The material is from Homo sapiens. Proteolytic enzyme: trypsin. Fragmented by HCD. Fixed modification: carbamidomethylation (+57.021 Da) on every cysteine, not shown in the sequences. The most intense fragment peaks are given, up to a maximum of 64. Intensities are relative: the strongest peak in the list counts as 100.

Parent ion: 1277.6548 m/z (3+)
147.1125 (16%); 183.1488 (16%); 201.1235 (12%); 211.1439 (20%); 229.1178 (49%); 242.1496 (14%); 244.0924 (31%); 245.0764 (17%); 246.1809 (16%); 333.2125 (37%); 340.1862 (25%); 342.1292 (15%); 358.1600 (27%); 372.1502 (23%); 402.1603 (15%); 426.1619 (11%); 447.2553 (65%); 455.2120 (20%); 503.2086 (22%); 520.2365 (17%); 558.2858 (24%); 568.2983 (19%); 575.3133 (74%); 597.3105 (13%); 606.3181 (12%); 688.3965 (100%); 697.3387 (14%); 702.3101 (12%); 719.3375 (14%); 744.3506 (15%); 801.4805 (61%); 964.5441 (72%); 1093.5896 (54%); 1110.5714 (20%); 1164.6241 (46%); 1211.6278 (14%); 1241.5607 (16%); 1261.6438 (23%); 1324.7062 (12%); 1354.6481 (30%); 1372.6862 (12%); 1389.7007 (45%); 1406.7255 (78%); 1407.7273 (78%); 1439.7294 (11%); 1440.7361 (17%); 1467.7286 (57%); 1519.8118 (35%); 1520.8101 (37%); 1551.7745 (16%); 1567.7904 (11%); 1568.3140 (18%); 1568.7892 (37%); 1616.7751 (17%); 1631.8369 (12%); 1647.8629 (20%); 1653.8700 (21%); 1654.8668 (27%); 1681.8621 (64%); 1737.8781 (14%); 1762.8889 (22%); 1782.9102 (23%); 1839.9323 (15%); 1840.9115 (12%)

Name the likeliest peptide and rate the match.
IDEPLEGSEDRIITITGTQDQIQNAQ(deam)YLLQNSVK
Estimated confidence: 99%

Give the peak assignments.
147.1125 y1, 246.1809 y2, 333.2125 y3, 447.2553 y4, 575.3133 y5, 688.3965 y6, 801.4805 y7, 964.5441 y8, 1093.5896 y9, 1164.6241 y10, 1406.7255 y12, 1519.8118 y13, 1647.8629 y14, 1762.8889 y15, 1567.7904 y28(2+), 229.1178 b2, 358.1600 b3, 455.2120 b4, 568.2983 b5, 697.3387 b6, 1241.5607 b11, 1354.6481 b12, 1467.7286 b13, 1568.7892 b14, 1681.8621 b15, 1782.9102 b16, 1839.9323 b17, 558.2858 y5-17, 1261.6438 y11-17, 1389.7007 y12-17, 201.1235 a2, 1439.7294 a13, 1653.8700 a15, 183.1488 internal PL-28, 211.1439 internal PL, 242.1496 internal QI, 244.0924 internal QD, 245.0764 internal DE, 340.1862 internal EPL, 342.1292 internal DEP, 372.1502 internal QDQ, 402.1603 internal GTQD, 1407.7273 y12 13C, 1440.7361 a13 13C, 1520.8101 y13 13C, 1654.8668 a15 13C